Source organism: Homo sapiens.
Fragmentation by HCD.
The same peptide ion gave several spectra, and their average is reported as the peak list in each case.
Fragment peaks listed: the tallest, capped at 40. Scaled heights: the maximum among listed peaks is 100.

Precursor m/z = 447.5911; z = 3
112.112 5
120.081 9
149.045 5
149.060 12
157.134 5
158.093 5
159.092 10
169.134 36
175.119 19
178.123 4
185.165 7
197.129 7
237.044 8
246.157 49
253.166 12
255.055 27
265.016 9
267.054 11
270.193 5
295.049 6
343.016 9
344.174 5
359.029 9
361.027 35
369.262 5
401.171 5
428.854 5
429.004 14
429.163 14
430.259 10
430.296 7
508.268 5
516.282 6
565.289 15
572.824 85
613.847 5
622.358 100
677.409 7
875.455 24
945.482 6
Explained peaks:
* 175.119 = y1
* 508.268 = y3
* 565.289 = y4
* 875.455 = y7
* 516.282 = y8 2+
* 572.824 = y9 2+
* 622.358 = y10 2+
* 197.129 = b2
* 677.409 = b6
* 158.093 = y1-NH3
* 344.174 = y2-NH3
* 613.847 = y10-NH3 2+
* 169.134 = a2
* 270.193 = internal IR
* 369.262 = internal VIR
* 120.081 = imm(F)
* 159.092 = imm(W)
Assignment: PVIRPNVGFWR
Conf.: 0.99
Modified residues: none
Chemical formula: C64H97N19O13
Calculated monoisotopic mass: 1339.7513 Da
Bond coverage: 8 of 10
Protein: Dual specificity protein phosphatase 14 (DUSP14, O95147)